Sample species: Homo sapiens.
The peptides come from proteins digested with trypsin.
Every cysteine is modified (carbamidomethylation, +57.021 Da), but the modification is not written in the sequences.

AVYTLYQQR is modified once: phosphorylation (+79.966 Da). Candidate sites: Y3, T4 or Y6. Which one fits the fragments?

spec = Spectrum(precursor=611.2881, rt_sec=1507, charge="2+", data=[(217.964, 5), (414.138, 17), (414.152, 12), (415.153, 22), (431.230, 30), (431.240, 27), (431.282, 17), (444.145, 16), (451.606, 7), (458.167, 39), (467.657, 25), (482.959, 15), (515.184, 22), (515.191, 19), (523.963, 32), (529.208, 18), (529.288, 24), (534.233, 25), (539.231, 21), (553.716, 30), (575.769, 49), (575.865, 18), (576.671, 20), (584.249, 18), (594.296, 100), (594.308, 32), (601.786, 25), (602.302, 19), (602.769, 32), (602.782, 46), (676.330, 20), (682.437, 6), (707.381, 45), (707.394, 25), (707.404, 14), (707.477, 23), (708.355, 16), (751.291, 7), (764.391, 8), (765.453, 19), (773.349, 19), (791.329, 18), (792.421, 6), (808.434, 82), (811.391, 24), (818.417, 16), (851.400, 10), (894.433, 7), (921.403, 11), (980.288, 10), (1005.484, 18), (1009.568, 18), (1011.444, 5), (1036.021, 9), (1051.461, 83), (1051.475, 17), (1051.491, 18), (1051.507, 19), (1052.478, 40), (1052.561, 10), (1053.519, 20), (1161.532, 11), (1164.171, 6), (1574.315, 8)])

Position of the modification: Y3. Written out: AVY[Phospho]TLYQQR. ion(s): b3 at 414.138 and y6 at 808.434 | fits: Y3 | does not fit: T4. Y3 fits y4 at 594.296, y5 at 707.381 and y6 at 808.434; the alternative, Y6, fails to.

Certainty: almost certain
Fragment matches:
- 414.14: b3
- 431.24: y3
- 458.17: int(Y[Phospho]TL)
- 515.19: b4
- 575.77: y8 2+
- 594.30: y4
- 602.77: p-NH3 2+
- 707.38: y5
- 791.33: b6
- 808.43: y6
- 1051.46: y7